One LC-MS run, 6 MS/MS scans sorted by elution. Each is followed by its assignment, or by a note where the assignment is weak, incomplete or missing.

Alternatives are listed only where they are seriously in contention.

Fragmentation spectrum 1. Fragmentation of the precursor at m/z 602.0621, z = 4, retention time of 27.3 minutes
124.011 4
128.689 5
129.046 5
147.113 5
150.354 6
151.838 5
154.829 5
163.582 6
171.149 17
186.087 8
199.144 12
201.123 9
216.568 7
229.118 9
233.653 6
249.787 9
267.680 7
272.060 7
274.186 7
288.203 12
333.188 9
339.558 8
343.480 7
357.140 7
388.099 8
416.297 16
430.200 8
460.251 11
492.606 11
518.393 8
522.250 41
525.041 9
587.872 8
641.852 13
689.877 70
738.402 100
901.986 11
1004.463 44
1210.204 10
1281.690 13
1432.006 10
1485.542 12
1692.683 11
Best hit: VEGTQSAGQAPPPQLTSSHDIRK with an M+1 precursor (high)
Modified residues: none
Order taken from the database: V1-E2, G3-S6, A7-A10, P13-D20, I21-R22
What each peak is:
| m/z | ion |
|---|---|
| 147.113 | y1+ |
| 186.087 | int(GQ) |
| 201.123 | a2+ |
| 229.118 | b2+ |
| 416.297 | y3+ |
| 460.251 | y12+++ |
| 492.606 | y13+++ |
| 689.877 | y12++ |
| 738.402 | y13++ |
| 901.986 | y17++ |
| 1281.690 | y11+ |

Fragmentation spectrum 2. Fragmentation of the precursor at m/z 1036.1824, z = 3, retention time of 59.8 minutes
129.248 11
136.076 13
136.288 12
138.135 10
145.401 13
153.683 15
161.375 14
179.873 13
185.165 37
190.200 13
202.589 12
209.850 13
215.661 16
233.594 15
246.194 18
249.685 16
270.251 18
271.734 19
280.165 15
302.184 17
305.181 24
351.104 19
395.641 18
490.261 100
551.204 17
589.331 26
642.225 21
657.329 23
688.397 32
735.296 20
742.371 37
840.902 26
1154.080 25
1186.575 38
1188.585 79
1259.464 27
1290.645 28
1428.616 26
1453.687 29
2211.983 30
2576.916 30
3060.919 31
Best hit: VIENAEGDRTTPSIVAYTGDNDVVVGQSAK with an M+1 precursor (low)
What each peak is:
| m/z | ion |
|---|---|
| 136.076 | imm Y |
| 185.165 | a2+ |
| 305.181 | y3+ |
| 490.261 | y5+ |
| 589.331 | y6+ |
| 688.397 | y7+ |
| 742.371 | b14++ |
| 1186.575 | b11+ |
| 1188.585 | y12+ |

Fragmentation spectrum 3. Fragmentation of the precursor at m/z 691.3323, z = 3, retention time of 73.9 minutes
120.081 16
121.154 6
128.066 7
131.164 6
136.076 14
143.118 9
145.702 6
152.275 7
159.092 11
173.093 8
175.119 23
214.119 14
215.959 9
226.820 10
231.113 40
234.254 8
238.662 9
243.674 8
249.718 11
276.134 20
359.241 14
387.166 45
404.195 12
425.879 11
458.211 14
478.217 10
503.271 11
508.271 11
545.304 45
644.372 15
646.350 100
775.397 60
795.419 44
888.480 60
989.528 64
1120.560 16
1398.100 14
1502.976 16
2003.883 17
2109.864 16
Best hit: QFQFGN[Deamidated]QTMTLETGEIAR (moderate) or QFQFGNQ[Deamidated]TMTLETGEIAR (very low) or QFQFGNQTMTLETGEIAR with an M+1 precursor (very low)
Either deamidation, or the instrument picked a heavier isotope.
What each peak is (best match):
| m/z | ion |
|---|---|
| 120.081 | imm F |
| 175.119 | y1+ |
| 276.134 | b2+ |
| 359.241 | y3+ |
| 387.166 | b3-NH3+ |
| 404.195 | b3+ |
| 545.304 | y5+ |
| 646.350 | y6+ |
| 775.397 | y7+ |
| 888.480 | y8+ |
| 989.528 | y9+ |
| 1120.560 | y10+ |

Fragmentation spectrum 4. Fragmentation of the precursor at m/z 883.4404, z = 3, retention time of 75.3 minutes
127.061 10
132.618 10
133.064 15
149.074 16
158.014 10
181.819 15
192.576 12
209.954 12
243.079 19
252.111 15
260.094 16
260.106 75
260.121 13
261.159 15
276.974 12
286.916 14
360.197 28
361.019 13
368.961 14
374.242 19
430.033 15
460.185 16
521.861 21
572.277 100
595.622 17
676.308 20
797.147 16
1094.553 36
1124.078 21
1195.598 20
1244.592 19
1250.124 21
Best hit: MQEASQQTAAVGHYIYAIIPDQGR with an M+1 precursor (low)
What each peak is:
| m/z | ion |
|---|---|
| 243.079 | b2-NH3+ |
| 260.106 | b2+ |
| 360.197 | y3+ |
| 460.185 | b4+ |
| 572.277 | y5+ |
| 1094.553 | y20++ |
| 1250.124 | y23-NH3++ |

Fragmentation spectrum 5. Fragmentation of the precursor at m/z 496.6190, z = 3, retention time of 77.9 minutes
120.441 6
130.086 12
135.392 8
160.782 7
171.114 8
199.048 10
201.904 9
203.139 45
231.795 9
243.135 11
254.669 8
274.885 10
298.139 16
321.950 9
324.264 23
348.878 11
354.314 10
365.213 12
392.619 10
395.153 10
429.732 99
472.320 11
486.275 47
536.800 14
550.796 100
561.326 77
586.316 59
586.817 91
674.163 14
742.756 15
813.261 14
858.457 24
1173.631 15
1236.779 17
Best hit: GRPHLPAELEALLA with an M+1 precursor (very high)
Modified residues: none
Order taken from the database: G1-L5, P6-A7, L13-A14
What each peak is:
| m/z | ion |
|---|---|
| 203.139 | y2+ |
| 243.135 | int(EL) |
| 298.139 | int(PAE) |
| 365.213 | b7++ |
| 429.732 | b8++ |
| 486.275 | b9++ |
| 550.796 | b10++ |
| 561.326 | b5+ |
| 586.316 | b11++ |
| 586.817 | b11++ iso1 |
| 858.457 | b8+ |

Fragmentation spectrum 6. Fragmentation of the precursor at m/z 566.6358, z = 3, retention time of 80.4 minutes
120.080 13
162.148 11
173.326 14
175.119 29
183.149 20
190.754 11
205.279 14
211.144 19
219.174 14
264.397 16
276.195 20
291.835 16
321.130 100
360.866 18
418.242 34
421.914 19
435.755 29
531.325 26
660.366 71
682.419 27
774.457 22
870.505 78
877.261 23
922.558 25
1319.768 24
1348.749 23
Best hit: EAAQDAAGLPLELVSGR with an M+1 precursor (high)
Modified residues: none
Order taken from the database: E1-L9, P10-L11, V14-G16
What each peak is:
| m/z | ion |
|---|---|
| 175.119 | y1+ |
| 418.242 | y4+ |
| 435.755 | y8++ |
| 531.325 | y5+ |
| 660.366 | y6+ |
| 870.505 | y8+ |

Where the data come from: Sample: Candidatus Thiodictyon syntrophicum str. Cad16. Purple sulfur bacterium str. Cad16T cultures were incubated in dialysis bags in the Lake Cadagno chemocline for three months. Samples were taken during day (light) and night (dark) to compare the proteome by label-free quantitative proteomics. Cell pellets lysed in sodium deoxycholate, sonicated, digested with iST kit; nanoLC C18 column, Q Exactive DDA, label-free quantification with MaxQuant. Experimental condition: strain: Cad16T; genome: GCA_002813775.1; material: cells from in situ dialysis bag culture; medium: autotrophic Pfennig's medium II; setting: Lake Cadagno chemocline, in situ. The proteins had been digested by trypsin. How were the spectra acquired? On Q Exactive, using HCD.